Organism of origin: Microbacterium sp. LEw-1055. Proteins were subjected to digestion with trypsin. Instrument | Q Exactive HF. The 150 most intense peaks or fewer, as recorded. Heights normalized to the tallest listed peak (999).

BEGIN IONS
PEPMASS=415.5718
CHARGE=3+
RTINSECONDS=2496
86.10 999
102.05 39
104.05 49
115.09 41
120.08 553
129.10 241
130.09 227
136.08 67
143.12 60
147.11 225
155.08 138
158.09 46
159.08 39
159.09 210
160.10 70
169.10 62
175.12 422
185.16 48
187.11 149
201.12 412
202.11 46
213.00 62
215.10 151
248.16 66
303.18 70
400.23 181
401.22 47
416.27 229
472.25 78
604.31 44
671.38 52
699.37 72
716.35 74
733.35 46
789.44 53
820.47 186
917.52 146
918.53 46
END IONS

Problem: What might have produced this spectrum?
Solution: VDLPGYRPVTK
Estimated confidence: confident

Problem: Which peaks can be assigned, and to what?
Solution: {"86.10": "Imm-L/I", "129.10": "y1-H2O", "130.09": "y1-NH3", "136.08": "Imm-Y", "147.11": "y1", "155.08": "internal PG", "187.11": "a2", "201.12": "internal VT", "215.10": "b2", "248.16": "y2", "401.22": "b7 2+", "820.47": "y7", "917.52": "y8"}

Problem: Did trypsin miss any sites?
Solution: It has none.

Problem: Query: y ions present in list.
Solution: y1, y2, y7 and y8.

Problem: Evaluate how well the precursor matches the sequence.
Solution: m/z calculated: 415.5714. Resulting error: +0.9 ppm.